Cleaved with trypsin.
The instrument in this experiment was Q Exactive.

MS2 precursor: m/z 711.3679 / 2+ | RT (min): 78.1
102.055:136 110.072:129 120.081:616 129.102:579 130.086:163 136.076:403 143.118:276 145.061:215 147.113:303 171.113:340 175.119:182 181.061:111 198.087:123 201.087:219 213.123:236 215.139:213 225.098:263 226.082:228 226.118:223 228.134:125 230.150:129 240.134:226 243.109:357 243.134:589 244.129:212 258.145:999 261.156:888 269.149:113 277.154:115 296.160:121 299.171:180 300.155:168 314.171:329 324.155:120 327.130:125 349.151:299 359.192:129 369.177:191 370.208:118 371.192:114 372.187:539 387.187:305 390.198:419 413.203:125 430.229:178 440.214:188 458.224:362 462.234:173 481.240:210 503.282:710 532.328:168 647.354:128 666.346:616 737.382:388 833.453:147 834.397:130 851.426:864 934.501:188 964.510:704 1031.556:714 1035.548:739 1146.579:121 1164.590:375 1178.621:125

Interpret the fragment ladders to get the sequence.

Precursor: m/z 711.3679; charge: 2+; neutral mass: 1420.721 Da.

y-ion series, C-terminus onward, starting at 19.018 (water plus a proton):
y1 147.113: +128.095 = K
y2 261.156: +114.043 = N
y3 390.198: +129.042 = E
y4 503.282: +113.084 = L/I
y5 666.346: +163.064 = Y
y6 737.382: +71.036 = A
y7 851.426: +114.044 = N
y8 964.510: +113.084 = L/I
y9 1035.548: +71.038 = A
y10 1164.590: +129.042 = E
Final y -> MH+: 257.14 = maybe E + K, or R + T; order not shown

With a proton (1.007) as the starting point, the b ladder from the N-terminus reads:
b2 145.061: +144.054 = maybe G + S; order not shown
b3 258.145: +113.084 = L/I
b4 387.187: +129.042 = E
b5 458.224: +71.037 = A

Reading, N- to C-terminus: <144.054>LEALNAYLENK (unresolved stretches are given as masses). Mass does not tell L from I, so L stands for either.

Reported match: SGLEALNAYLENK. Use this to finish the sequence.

SG accounts for the 144.054 gap (calc. 144.053).
Whole peptide: calculated 1420.720 Da, measured 1420.721.

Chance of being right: 99%
Ions assigned:
ion	m/z
b3	258.145
y2	261.156
y7	851.426
y9	1035.548
y4	503.282
y8	964.510
y5	666.346
internal LE	243.134
y1-H2O	129.102
y3-H2O	372.187
y3	390.198
imm Y	136.076
y6	737.382
y10	1164.590
b5	458.224
internal GL	171.113
internal LEA	314.171
b4	387.187
y1	147.113
internal NAY	349.151
internal GL-CO	143.118
b3-H2O	240.134
internal EA	201.087
b2	145.061
internal LE-CO	215.139
y2-NH3	244.129
b4-H2O	369.177
b5-H2O	440.214
internal ALN	299.171
a5	430.229
internal LNAY	462.234
internal GLE	300.155
y1-NH3	130.086
imm E	102.055
y7-NH3	834.397
a4	359.192
a3	230.150
internal LN	228.134
internal LEA-H2O	296.160
y10-H2O	1146.579
internal ALNA	370.208
internal YL	277.154
internal GLEA	371.192
Probable co-eluting peptide: QNFPTSVDLIMR (2+), giving y1 175.119, b2 243.109, y4 532.328, y5 647.354, y7 833.453, y8 934.501, y9 1031.556, y10 1178.621